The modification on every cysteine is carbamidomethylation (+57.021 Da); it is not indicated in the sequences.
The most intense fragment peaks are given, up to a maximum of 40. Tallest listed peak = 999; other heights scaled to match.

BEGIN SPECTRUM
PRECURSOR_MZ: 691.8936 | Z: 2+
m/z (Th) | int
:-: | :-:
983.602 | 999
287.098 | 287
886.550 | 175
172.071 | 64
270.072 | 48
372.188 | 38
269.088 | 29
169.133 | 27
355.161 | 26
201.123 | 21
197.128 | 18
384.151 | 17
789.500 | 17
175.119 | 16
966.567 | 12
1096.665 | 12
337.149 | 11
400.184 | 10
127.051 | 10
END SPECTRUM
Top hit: GNDIPPVFAIIAR 50%; or GNDLPPVFAIIAR 50%
Precursor neutral mass: 1381.773 Da
Ion assignments (best match):
- y1, 175.12
- y7, 789.50
- y8, 886.55
- y9, 983.60
- b2, 172.07
- b3, 287.10
- b4, 400.18
- y9-NH3, 966.57
- b3-H2O, 269.09
- b3-NH3, 270.07
- a4, 372.19
- int(PV-CO), 169.13
- int(PV), 197.13

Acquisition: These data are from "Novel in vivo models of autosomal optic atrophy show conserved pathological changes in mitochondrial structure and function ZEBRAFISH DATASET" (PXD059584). Sample source (organism): Danio rerio. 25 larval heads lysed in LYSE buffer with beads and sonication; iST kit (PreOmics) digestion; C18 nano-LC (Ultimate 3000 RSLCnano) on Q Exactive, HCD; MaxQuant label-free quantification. Digestion of the proteins employed trypsin. Run on Q Exactive. Processing: isotope clusters collapsed and converted to charge 1; other peaks left as measured.